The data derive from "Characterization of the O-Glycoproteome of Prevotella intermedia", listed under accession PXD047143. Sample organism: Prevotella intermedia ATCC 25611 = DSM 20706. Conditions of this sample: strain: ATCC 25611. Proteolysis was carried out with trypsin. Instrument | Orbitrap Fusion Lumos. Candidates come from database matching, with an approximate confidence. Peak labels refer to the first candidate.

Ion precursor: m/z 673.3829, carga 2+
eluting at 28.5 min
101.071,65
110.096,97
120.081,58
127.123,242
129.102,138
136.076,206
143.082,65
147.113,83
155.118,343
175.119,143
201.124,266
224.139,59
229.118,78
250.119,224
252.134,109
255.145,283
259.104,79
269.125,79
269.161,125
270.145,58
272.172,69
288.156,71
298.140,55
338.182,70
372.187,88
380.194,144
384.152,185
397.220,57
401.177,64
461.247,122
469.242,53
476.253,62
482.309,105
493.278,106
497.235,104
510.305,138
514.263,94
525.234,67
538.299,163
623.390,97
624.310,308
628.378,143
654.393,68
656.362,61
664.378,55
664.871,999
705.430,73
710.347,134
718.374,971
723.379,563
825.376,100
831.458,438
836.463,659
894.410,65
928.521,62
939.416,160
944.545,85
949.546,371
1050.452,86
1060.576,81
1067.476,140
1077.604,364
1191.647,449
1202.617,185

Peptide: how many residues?
A total of 11 residues.

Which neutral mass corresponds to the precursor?
The m/z less the proton mass (1.00728), all multiplied by 2, is 1344.751 Da.

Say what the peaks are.
175.119,y1 +R
461.247,y4 +TQG
624.310,y5 +Y
723.379,y6 +V
836.463,y7 +I
949.546,y8 +L
1077.604,y9 +Q
1191.647,y10 +N
155.118,b1 +[+26.0157]-K
269.161,b2 +N
397.220,b3 +Q
510.305,b4 +L
623.390,b5 +I
1060.576,y9-NH3
252.134,b2-NH3
380.194,b3-NH3
493.278,b4-NH3
705.430,b6-NH3
127.123,a1
482.309,a4
664.378,precursor-H2O++
664.871,precursor-NH3++
101.071,immonium Q
136.076,immonium Y

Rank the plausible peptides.
[+26.0157]-KNQLIVYTQGR [0.90]

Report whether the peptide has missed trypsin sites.
1 altogether: after K1.